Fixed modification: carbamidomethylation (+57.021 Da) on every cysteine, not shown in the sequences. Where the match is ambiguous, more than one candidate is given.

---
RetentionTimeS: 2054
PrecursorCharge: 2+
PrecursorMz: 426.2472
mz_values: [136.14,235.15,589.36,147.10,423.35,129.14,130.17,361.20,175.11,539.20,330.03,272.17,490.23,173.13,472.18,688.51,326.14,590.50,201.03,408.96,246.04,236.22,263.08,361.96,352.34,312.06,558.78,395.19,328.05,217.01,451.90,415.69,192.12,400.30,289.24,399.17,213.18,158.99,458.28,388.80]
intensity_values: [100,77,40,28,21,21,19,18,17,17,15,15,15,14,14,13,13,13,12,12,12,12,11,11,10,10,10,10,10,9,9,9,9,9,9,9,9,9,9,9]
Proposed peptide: YVVETLK
Probability: 0.98
Mass error: -0.2 ppm; Bonds covered: 5 of 6; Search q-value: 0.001; Protein's organism: Methylorubrum extorquens; Order not fixed by the main ion series: T5-L6
Fragment annotation: 147.10 y1 | 235.15 a2 | 263.08 b2 | 361.20 y3 | 490.23 y4 | 589.36 y5 | 590.50 y5+i | 688.51 y6

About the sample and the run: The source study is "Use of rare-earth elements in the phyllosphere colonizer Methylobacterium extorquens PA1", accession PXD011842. The analysed material came from Methylorubrum extorquens PA1. Experimental condition: strain: PA1; material: bacterial cells. Enzyme used for proteolysis: trypsin. The fragmentation method was HCD, and the measurements were made on Orbitrap Fusion. Expect fragment mass errors of up to 0.5 m/z.